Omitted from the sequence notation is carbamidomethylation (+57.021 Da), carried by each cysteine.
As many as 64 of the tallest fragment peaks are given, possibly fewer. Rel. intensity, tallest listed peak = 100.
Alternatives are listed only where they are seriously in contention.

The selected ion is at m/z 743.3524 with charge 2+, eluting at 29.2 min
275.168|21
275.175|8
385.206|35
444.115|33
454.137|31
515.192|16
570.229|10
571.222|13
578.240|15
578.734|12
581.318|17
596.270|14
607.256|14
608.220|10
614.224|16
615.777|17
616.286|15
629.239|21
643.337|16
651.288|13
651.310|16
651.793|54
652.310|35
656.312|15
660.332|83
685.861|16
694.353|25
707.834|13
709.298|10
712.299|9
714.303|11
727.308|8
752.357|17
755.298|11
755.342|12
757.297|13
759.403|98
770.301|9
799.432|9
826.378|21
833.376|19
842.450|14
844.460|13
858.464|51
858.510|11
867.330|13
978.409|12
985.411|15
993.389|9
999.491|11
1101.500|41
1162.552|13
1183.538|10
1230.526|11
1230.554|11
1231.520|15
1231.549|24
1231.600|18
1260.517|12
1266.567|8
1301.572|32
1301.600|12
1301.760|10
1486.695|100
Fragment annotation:
mz,ion
275.175,y3 +GAK
660.332,y6 +QQE
759.403,y7 +V
858.464,y8 +V
1101.500,y9 +Y(ph)
1230.554,y10 +E
615.777,y10++
1301.572,y11 +A
651.288,y11++
707.834,y12++ +L
385.206,b4
727.308,b6 +Y(ph)V
826.378,b7 +V
607.256,y10-NH3++
709.298,b6-H2O
694.353,precursor-H3PO4++
444.115,internal AEY(ph)
571.222,internal EY(ph)VV
Potential peptides: {"ALAEY(ph)VVQQEGAK": "high, 99%"}
Modified residues: phosphorylation on Y5
Elemental formula: C62H101N16O24P
Monoisotopic mass: 1484.6912 Da
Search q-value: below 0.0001
Organism: Homo sapiens
Order taken from the database: Q8-E10, G11-K13

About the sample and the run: Organism(s): Homo sapiens. Conditions of this sample: strain: HEK293T; material: cell lysate; extract: TiO2 phosphopeptide enrichment. enzyme=trypsin.